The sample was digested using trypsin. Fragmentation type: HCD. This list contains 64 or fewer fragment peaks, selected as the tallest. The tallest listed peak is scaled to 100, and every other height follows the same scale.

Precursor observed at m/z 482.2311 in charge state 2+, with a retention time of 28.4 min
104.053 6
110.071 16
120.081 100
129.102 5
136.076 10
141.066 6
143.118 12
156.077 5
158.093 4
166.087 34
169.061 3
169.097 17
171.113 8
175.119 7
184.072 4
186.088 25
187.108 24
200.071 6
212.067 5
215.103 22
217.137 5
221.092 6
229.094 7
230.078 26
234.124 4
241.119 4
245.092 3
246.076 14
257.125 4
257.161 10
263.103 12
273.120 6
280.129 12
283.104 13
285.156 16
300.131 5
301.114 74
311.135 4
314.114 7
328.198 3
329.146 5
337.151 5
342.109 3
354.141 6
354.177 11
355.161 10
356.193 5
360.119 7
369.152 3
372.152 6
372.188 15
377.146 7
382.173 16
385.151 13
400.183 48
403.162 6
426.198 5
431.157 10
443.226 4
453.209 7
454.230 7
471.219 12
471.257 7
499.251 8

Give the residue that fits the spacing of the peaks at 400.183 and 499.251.
Peak-to-peak difference 99.068; matches valine (V), residue mass 99.068.

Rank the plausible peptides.
#1 VDGGAVANNF: very high

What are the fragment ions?
120.081 is immonium F, 166.087 is y1, 186.088 is int(GGA), 187.108 is a2, 215.103 is b2, 230.078 is int(DGG), 263.103 is y2-NH3, 280.129 is y2, 285.156 is int(VAN), 300.131 is int(ANN), 301.114 is int(DGGA), 311.135 is b4-H2O, 329.146 is b4, 356.193 is int(AVAN), 372.188 is a5, 377.146 is y3-NH3, 382.173 is b5-H2O, 400.183 is b5, 471.257 is a6, 499.251 is b6

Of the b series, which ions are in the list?
b2, b4, b5 and b6.

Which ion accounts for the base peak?
At m/z 120.081 the ion is immonium F, which denotes the immonium ion of phenylalanine.

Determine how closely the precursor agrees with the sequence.
By calculation the m/z is 482.2302, which means an error of +2.0 ppm.

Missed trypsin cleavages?
No.